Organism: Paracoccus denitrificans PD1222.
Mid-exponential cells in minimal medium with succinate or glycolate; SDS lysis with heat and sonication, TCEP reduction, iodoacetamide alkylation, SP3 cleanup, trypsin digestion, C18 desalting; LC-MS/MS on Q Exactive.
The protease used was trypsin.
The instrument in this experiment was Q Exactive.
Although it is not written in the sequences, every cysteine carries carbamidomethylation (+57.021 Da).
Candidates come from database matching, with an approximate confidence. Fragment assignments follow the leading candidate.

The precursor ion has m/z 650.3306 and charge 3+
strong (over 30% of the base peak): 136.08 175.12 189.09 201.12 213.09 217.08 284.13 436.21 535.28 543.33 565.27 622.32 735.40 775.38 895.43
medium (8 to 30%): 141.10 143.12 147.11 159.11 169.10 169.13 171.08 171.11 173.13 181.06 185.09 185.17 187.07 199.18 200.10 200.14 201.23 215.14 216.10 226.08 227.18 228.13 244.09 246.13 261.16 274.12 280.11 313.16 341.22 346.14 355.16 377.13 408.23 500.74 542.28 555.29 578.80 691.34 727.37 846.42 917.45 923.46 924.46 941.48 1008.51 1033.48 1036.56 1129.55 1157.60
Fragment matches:
* 622.32 = y6
* 175.12 = y1
* 895.43 = y8
* 436.21 = y4
* 735.40 = y7
* 535.28 = y5
* 923.46 = b8-H2O
* 244.09 = b2
* 1008.51 = y9
* 1036.56 = b9-H2O
* 226.08 = b2-H2O
* 216.10 = a2
First choice: ENFEKPPVICLSVSSSR
Probability: 0.99
Modified residues: only the fixed ones; Chemical formula: C84H137N23O28S; Calculated monoisotopic mass: 1947.9724 Da; Cleavages seen: 8 of 16; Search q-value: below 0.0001; Protein: DUF1852 domain-containing protein (Pden_1354, A1B1R2); Protein positions: 165-181; Taxon: Paracoccus denitrificans; Measured neutral mass: 1947.970 Da; Residues the ladder does not order: E1-N2, F3-V8